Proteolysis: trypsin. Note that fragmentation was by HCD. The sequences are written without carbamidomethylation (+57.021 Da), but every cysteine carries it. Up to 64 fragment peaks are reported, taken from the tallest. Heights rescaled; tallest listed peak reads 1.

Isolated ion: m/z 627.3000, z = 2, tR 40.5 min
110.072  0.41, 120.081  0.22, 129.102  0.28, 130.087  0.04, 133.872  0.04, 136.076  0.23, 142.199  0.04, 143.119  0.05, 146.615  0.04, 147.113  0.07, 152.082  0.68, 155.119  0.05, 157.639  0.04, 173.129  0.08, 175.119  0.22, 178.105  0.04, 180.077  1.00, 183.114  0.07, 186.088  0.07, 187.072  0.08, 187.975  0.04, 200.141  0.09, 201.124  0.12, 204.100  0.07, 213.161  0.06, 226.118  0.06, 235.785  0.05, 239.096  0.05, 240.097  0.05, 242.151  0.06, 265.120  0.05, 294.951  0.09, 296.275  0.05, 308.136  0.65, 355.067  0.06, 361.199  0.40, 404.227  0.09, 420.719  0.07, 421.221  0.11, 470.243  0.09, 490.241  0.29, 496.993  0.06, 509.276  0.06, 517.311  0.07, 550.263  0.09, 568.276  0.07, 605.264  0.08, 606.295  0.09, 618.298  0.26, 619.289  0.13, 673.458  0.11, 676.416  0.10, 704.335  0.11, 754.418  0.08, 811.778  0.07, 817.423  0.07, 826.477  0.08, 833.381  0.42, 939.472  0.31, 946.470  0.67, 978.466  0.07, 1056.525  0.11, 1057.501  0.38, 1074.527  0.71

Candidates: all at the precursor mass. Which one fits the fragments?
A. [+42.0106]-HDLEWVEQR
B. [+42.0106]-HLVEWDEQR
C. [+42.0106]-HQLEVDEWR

It's C: [+42.0106]-HQLEVDEWR. Matched b and y ions: 3 for A, 3 for B and 12 for C.

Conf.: 99%
Peak assignments: 175.119 y1; 361.199 y2; 490.241 y3; 605.264 y4; 704.335 y5; 833.381 y6; 946.470 y7; 1074.527 y8; 180.077 b1; 308.136 b2; 421.221 b3; 550.263 b4; 1057.501 y8-NH3; 152.082 a1; 618.298 precursor-H2O(2+); 242.151 QL internal; 110.072 immonium H